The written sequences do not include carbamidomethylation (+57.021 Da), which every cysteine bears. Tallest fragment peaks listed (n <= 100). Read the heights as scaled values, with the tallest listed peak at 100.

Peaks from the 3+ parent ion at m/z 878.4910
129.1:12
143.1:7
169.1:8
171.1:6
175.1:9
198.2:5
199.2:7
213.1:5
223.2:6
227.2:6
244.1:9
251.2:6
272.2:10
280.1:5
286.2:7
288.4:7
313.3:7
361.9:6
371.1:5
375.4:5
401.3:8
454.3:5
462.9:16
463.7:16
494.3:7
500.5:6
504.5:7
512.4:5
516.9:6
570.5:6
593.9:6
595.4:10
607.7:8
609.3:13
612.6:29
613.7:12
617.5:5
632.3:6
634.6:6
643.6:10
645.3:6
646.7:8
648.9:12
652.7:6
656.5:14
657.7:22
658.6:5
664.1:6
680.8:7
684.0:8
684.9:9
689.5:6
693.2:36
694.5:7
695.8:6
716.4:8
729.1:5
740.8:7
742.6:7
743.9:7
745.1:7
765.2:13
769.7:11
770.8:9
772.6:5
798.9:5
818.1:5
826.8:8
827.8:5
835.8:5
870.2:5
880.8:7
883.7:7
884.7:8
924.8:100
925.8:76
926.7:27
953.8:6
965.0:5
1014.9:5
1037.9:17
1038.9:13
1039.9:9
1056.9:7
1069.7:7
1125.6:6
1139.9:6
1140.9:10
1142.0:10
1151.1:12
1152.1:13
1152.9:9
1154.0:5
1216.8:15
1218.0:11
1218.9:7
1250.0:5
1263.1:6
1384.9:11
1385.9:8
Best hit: AVTEVLRDGDCPAVLIPSKPLVQR (confidence 99%)
Mods: only the fixed ones
Bond coverage: 12 of 23
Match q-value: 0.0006
Neutral mass: 2632.451 Da
Order not fixed by the main ion series: A1-V5, L6-R7, G9-D10, P17-S18, P20-R24
Fragment assignments: 924.8 = y8, 925.8 = y8 isotope, 693.2 = b13^2+, 612.6 = y5, 657.7 = b12^2+, 1037.9 = y9, 1216.8 = b11, 1038.9 = y9 isotope, 1151.1 = y10, 613.7 = y5 isotope, 769.7 = b7, 1384.9 = b13, 1218.0 = b11 isotope, 884.7 = b8, 1385.9 = b13 isotope, 740.8 = y6, 742.6 = b14^2+, 1056.9 = b10, 500.5 = b5, 1250.0 = y11

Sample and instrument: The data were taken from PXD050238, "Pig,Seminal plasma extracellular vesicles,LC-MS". Biological source: Sus scrofa domesticus. Experimental condition: strain: Yorkshire; material: seminal plasma extracellular vesicles; extract: ultracentrifugation-isolated vesicles, urea lysis, FASP trypsin digest. Digestion protease: trypsin. Fragmentation was carried out by HCD, with Orbitrap Fusion as the instrument. Expect fragment mass errors of up to 0.5 m/z.